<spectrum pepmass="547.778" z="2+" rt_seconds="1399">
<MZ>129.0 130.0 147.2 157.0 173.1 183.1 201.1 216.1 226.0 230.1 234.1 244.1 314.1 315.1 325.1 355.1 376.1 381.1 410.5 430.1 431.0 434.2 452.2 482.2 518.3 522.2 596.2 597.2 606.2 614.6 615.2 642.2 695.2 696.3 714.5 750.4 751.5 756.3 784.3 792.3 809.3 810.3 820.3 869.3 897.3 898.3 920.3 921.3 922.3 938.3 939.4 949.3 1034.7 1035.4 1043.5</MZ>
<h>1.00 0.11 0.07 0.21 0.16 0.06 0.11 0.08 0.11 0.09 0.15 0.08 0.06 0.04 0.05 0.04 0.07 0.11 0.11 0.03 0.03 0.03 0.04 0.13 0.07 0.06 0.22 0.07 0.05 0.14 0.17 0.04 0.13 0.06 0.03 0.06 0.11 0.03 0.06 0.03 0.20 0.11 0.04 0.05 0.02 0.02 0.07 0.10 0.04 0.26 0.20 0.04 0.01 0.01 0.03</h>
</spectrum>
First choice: GVENVNTFSK (confidence 99%)
Calculated mass: 1093.5404 Da; Intensity explained: 55%; Backbone bonds with an ion: 8 of 9; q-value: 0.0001
Peak annotations: 129.0: a(2), 147.2: y(1), 157.0: b(2), 234.1: y(2), 381.1: y(3), 482.2: y(4), 596.2: y(5), 597.2: y(5)+i, 695.2: y(6), 792.3: y(7)-NH3, 809.3: y(7), 810.3: y(7)+i, 921.3: y(8)-NH3, 922.3: y(8)-NH3+i, 938.3: y(8), 939.4: y(8)+i

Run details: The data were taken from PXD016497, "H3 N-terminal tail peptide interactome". The sample was prepared from Xenopus laevis. Conditions of this sample: material: egg extract; extract: biotinylated H3.3 N-terminal tail peptide pull-down, streptavidin beads. Proteins were cut into peptides with trypsin. MS instrument: Orbitrap Fusion | fragmentation: HCD. Expect fragment mass errors of up to 0.5 m/z.